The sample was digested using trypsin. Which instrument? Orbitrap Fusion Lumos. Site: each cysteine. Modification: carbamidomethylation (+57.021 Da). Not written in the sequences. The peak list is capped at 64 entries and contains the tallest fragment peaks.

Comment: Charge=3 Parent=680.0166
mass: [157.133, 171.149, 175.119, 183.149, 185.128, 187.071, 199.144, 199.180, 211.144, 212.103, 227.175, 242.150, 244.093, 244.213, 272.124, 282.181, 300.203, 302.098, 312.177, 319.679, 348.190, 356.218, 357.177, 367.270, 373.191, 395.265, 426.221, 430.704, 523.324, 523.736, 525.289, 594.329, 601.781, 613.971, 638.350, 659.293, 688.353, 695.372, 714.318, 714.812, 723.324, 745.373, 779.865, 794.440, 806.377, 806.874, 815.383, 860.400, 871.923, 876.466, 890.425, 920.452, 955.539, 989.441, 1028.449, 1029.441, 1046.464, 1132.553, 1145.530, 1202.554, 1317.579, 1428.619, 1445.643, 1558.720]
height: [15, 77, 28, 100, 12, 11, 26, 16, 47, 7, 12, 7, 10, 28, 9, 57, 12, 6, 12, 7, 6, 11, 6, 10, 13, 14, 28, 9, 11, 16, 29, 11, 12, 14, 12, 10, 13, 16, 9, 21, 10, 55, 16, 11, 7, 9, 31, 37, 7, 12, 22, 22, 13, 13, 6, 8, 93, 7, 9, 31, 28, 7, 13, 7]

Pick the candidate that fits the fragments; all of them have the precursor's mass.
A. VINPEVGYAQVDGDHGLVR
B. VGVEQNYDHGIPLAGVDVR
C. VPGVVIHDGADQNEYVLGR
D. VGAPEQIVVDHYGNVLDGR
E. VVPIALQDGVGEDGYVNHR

E, namely VVPIALQDGVGEDGYVNHR. For the b and y ions, the match counts are 1 for A, 1 for B, 1 for C, 4 for D and 25 for E.

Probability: 99%
Annotated peaks: 175.119 (y1) | 312.177 (y2) | 426.221 (y3) | 525.289 (y4) | 688.353 (y5) | 745.373 (y6) | 373.191 (y6++) | 860.400 (y7) | 430.704 (y7++) | 989.441 (y8) | 1046.464 (y9) | 523.736 (y9++) | 1145.530 (y10) | 1202.554 (y11) | 601.781 (y11++) | 1317.579 (y12) | 659.293 (y12++) | 1445.643 (y13) | 723.324 (y13++) | 1558.720 (y14) | 779.865 (y14++) | 815.383 (y15++) | 871.923 (y16++) | 920.452 (y17++) | 613.971 (y17+++) | 199.144 (b2) | 1028.449 (y9-H2O) | 1029.441 (y9-NH3) | 1428.619 (y13-NH3) | 714.318 (y13-H2O++) | 714.812 (y13-NH3++) | 806.377 (y15-H2O++) | 806.874 (y15-NH3++) | 171.149 (a2) | 157.133 (internal IA-CO) | 183.149 (internal PI-CO) | 185.128 (internal IA) | 187.071 (internal GE) | 211.144 (internal PI) | 242.150 (internal LQ) | 244.093 (internal QD) | 272.124 (internal DGV) | 282.181 (internal PIA) | 302.098 (internal GED) | 357.177 (internal LQD) | 395.265 (internal PIAL) | 523.324 (internal PIALQ) | 638.350 (internal PIALQD)